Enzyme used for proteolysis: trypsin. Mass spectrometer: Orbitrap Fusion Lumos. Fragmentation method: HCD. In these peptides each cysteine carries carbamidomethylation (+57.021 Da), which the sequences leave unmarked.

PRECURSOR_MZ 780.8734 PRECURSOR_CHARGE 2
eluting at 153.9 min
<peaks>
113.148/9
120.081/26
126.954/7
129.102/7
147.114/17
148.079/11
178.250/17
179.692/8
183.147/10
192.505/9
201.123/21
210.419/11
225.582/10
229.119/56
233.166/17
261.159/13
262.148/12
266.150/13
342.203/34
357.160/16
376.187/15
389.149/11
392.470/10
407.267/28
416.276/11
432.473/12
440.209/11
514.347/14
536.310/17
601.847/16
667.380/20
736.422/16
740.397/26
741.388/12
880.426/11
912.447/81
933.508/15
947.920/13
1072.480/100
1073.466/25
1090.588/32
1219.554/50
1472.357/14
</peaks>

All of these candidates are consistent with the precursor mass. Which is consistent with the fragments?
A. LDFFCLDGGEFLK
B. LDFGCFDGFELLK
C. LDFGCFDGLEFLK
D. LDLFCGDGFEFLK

Final answer: D, LDLFCGDGFEFLK.

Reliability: secure
Fragment matches: 147.114 y1+ | 407.267 y3+ | 536.310 y4+ | 740.397 y6+ | 912.447 y8+ | 1072.480 y9+ | 1219.554 y10+ | 229.119 b2+ | 342.203 b3+ | 129.102 y1-H2O+ | 201.123 a2+ | 233.166 internal LF-CO | 261.159 internal LF | 376.187 internal DLF | 120.081 F immonium